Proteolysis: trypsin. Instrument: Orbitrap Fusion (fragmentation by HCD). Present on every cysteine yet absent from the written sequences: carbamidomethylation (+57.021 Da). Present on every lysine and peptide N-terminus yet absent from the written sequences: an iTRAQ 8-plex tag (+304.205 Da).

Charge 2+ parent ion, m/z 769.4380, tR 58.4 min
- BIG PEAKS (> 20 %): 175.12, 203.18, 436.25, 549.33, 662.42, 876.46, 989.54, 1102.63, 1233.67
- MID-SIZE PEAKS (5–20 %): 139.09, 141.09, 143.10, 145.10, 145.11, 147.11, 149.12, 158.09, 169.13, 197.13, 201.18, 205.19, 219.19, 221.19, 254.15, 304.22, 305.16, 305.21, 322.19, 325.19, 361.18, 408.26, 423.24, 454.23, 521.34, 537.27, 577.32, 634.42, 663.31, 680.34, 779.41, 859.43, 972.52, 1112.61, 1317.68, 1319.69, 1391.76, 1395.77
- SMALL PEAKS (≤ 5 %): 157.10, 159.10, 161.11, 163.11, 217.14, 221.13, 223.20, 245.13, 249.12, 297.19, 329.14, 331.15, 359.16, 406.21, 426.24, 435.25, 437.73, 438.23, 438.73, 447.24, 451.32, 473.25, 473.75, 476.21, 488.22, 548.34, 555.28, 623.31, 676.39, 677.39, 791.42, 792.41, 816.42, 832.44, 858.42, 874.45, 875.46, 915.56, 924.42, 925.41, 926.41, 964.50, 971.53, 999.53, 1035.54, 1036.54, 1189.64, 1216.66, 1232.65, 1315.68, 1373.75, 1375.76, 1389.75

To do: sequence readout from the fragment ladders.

With a charge of 2+, the precursor at m/z 769.4380 amounts to 1536.861 Da as a neutral molecule.

y ladder (C-terminus first), start = water + proton (19.018):
y1 175.12: +156.10 = R
y2 322.19: +147.07 = F
y3 423.24: +101.05 = T
y5 623.31: +200.07 = a gap that fits A + E (order open)
y6 680.34: +57.03 = G
y7 779.41: +99.07 = V
y8 876.46: +97.05 = P
y9 989.54: +113.08 = L/I
y10 1102.63: +113.09 = L/I
What remains between the final y ion and the whole peptide (MH+)? 435.24 = M with the terminal +304.21

b fragments, read from the N-terminus, starting with one proton (1.007):
b1 436.25: +435.24 = M with the terminal +304.21
b2 549.33: +113.08 = L/I
b3 662.42: +113.09 = L/I
b ion 915.56: +253.14 = a gap that fits P + R (order open)

Reading, N- to C-terminus: MLLPVG[gap 200.07]TFR (unresolved stretches are given as masses). Mass does not tell L from I, so L stands for either.

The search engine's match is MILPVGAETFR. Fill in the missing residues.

200.07 = AE (calculated 200.080)
Its calculated mass is 1536.864 Da, and the precursor gives 1536.861.

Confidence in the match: secure
Explained peaks:
  157.10 int. VG
  158.09 y(1)-NH3
  169.13 int. PV-CO
  175.12 y(1)
  197.13 int. PV
  221.13 int. TF-CO
  249.12 int. TF
  254.15 int. PVG
  305.16 y(2)-NH3
  322.19 y(2)
  325.19 int. PVGA
  359.16 int. GAET
  406.21 y(3)-NH3
  408.26 a(1)
  423.24 y(3)
  436.25 b(1)
  438.73 y(8)(2+)
  454.23 int. PVGAE
  521.34 a(2)
  549.33 b(2)
  555.28 int. PVGAET
  623.31 y(5)
  634.42 a(3)
  662.42 b(3)
  663.31 y(6)-NH3
  680.34 y(6)
  779.41 y(7)
  859.43 y(8)-NH3
  876.46 y(8)
  915.56 b(6)
  971.53 y(9)-H2O
  972.52 y(9)-NH3
  989.54 y(9)
  1102.63 y(10)